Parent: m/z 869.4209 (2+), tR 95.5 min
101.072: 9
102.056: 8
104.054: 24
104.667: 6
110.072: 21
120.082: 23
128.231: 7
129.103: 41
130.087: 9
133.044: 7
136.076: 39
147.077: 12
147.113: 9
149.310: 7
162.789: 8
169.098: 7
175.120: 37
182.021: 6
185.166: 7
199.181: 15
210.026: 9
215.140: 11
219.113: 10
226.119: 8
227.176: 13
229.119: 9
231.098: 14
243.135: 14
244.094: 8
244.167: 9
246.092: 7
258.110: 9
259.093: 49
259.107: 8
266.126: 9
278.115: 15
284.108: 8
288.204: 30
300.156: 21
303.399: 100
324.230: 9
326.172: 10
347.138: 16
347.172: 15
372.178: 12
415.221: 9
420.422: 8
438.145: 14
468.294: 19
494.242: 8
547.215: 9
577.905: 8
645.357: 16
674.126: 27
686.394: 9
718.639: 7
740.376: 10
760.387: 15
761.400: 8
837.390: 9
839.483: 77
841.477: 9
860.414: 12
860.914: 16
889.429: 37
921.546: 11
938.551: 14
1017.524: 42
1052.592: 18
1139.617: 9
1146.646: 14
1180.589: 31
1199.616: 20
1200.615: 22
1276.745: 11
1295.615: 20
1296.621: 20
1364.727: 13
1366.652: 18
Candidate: EELADYKEDVEELR - 90%
Mods: none | Molecular formula: C74H116N18O30 | Calculated monoisotopic mass: 1736.8105 Da | Error: +9.6 ppm | Intensity explained: 34% | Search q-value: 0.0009 | Source protein: Mitochondrial proton/calcium exchanger protein (Letm1, P91927) | Precursor neutral mass: 1736.827 Da | Residues whose order the peaks leave open: V10-E12
What each peak is: 175.120 (y1+), 288.204 (y2+), 645.357 (y5+), 760.387 (y6+), 889.429 (y7+), 1017.524 (y8+), 1180.589 (y9+), 1295.615 (y10+), 1366.652 (y11+), 740.376 (y12++), 259.093 (b2+), 372.178 (b3+), 102.056 (a1+), 231.098 (a2+), 860.414 (prec-H2O++), 300.156 (internal-LAD), 136.076 (immonium Y), 860.914 (prec-H2O++ 13C), 1296.621 (y10+ 13C)

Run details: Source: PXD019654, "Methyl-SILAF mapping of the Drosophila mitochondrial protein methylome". Sample species: Drosophila melanogaster. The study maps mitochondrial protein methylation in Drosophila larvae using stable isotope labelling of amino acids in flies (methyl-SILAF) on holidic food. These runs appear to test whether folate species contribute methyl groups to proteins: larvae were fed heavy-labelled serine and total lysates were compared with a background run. Digestion was done with trypsin. MS/MS fragmentation: HCD.